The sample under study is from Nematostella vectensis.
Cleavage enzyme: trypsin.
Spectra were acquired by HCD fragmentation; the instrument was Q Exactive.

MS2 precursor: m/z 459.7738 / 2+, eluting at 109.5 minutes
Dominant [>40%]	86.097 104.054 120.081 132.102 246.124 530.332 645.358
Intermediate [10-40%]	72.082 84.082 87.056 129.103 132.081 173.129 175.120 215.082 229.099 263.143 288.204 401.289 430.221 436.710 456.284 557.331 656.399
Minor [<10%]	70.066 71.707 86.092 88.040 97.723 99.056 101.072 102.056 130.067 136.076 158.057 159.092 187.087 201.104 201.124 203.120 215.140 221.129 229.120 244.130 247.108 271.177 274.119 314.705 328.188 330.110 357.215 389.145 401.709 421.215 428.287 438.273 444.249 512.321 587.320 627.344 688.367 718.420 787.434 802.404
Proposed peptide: SLKDLVML
Certainty: good
Monoisotopic mass: 917.5256 Da
Bond coverage: 5 of 7
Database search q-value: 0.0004
Organism: Nematostella vectensis
Measured neutral mass: 917.533 Da
Annotation: 132.102 = y1, 263.143 = y2, 718.420 = y6, 201.124 = b2, 444.249 = b4, 557.331 = b5, 656.399 = b6, 787.434 = b7, 173.129 = a2, 328.188 = internal DLV, 357.215 = internal LKD, 456.284 = internal KDLV, 72.082 = imm. V, 84.082 = imm. K-NH3, 86.097 = imm. L/I, 88.040 = imm. D, 104.054 = imm. M